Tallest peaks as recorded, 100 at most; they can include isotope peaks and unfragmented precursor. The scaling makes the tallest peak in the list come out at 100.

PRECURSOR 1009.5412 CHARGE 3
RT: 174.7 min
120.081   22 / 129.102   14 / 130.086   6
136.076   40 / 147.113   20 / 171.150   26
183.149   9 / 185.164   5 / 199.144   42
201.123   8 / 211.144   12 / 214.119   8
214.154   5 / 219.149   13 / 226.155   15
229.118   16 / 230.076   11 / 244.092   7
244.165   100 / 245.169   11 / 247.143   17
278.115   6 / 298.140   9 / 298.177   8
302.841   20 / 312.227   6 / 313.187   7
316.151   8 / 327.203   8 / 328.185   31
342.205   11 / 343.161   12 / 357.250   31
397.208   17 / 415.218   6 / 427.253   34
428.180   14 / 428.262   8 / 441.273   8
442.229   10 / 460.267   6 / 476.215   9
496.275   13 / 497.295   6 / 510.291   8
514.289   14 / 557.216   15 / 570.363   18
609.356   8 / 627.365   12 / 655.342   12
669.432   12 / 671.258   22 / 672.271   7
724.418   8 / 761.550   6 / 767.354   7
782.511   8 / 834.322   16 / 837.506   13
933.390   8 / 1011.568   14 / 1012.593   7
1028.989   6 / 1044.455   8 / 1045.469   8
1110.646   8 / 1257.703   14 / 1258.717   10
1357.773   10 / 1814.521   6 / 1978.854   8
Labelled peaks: 147.113 y1+, 244.165 y2+, 357.250 y3+, 570.363 y6+, 669.432 y7+, 782.511 y8+, 1011.568 y10+, 1110.646 y11+, 1257.703 y12+, 199.144 b2+, 312.227 b3+, 427.253 b4+, 627.365 b6+, 724.418 b7+, 837.506 b8+, 129.102 y1-H2O+, 130.086 y1-NH3+, 226.155 y2-H2O+, 497.295 y10-H2O++, 609.356 b6-H2O+, 171.150 a2+, 183.149 int. PL-CO, 201.123 int. LS, 211.144 int. PL, 214.119 int. VN, 219.149 int. VF-CO, 229.118 int. ID, 230.076 int. ND, 244.092 int. EN, 247.143 int. VF, 278.115 int. NY, 298.140 int. DLS-H2O, 298.177 int. LSP, 313.187 int. VGGV, 316.151 int. DLS, 327.203 int. IVGG, 328.185 int. VID, 343.161 int. NDI, 428.180 int. PSGGE, 441.273 int. VIDL, 442.229 int. VNDI, 476.215 int. FVND, 557.216 int. PSGGEE, 120.081 imm F, 136.076 imm Y, 245.169 y2+ isotope, 1258.717 y12+ isotope
Top candidate: VVIDLSPLPSGGEENYVFVNDIVGGVIPK
Est. probability: 95%
Formula: C139H220N32O43 | Calculated mass: 3025.6012 Da | Intensity explained: 75% | Measured neutral mass: 3025.602 Da | Specificity: one end was not made by the enzyme | Residues whose order the peaks leave open: L5-S6, P9-V17, N20-D21, G24-V26

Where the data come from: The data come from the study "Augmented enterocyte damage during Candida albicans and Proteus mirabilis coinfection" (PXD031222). Organisms in this study: Candida albicans and Proteus mirabilis HI4320. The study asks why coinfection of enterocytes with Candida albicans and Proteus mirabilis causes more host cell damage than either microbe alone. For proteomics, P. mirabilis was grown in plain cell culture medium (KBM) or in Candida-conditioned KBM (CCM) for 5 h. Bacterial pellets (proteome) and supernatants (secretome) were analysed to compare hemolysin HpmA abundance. Peptides were generated by digestion with trypsin. The instrument in this experiment was Q Exactive HF.